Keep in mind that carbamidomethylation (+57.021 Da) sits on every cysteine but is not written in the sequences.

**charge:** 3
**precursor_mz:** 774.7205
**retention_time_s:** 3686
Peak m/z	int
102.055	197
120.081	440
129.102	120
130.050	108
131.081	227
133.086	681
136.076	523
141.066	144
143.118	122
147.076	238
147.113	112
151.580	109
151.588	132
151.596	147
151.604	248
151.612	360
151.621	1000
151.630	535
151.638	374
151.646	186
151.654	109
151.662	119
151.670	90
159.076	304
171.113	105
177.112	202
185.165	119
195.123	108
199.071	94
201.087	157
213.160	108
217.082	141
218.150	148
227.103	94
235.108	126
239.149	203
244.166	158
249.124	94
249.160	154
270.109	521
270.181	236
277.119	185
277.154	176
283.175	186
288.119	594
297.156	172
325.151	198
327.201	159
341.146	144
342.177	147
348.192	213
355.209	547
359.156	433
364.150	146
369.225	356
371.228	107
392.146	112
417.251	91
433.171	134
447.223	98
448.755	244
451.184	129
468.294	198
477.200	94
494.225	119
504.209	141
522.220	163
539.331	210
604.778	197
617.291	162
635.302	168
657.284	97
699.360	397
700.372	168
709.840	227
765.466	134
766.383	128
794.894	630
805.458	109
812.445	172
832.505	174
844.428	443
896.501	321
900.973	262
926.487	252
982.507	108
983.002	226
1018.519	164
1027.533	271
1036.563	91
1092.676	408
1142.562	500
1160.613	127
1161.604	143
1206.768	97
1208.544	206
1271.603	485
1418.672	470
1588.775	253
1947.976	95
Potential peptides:
- ASEAYLVGLFEDTNLCAIHAK	0.99
Modifications: only the fixed ones
Precursor error: +1.5 ppm
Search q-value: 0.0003
Observed mass: 2321.140 Da
Order taken from the database: A1-S2
Ion assignments:
y1	147.113
y2	218.150
y3	355.209
y4	468.294
y5	539.331
y6	699.360
y7	812.445
y8	926.487
y9	1027.533
y10	1142.562
y11	1271.603
y12	1418.672
y12²⁺	709.840
y13²⁺	766.383
y14	1588.775
y14²⁺	794.894
y15²⁺	844.428
y16²⁺	900.973
y17²⁺	982.507
b2	159.076
b3	288.119
b4	359.156
b5	522.220
b6	635.302
y1-H2O	129.102
b2-H2O	141.066
b3-H2O	270.109
b4-H2O	341.146
b5-H2O	504.209
b6-H2O	617.291
a2	131.081
a5	494.225
GL-CO internal	143.118
GL internal	171.113
LV-CO internal	185.165
SE-H2O internal	199.071
EA internal	201.087
LV internal	213.160
SE internal	217.082
AY internal	235.108
FE-CO internal	249.124
YL-CO internal	249.160
LVG internal	270.181
FE internal	277.119
YL internal	277.154
AYL internal	348.192
EAY internal	364.150
FED internal	392.146
VGLF internal	417.251
GLFE internal	447.223
SEAY internal	451.184
immonium E	102.055
immonium F	120.081
immonium Y	136.076
y17²⁺+i	983.002

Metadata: Taxon: Homo sapiens. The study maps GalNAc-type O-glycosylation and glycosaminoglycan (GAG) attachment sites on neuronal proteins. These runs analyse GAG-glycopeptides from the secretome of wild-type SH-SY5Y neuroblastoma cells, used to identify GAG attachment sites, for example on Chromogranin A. Conditions of this sample: strain: SH-SY5Y; material: conditioned culture medium (secretome); genotype: wild type; medium: serum-free RPMI. Proteolysis was carried out with trypsin. The fragmentation method was HCD, and the measurements were made on Orbitrap Fusion.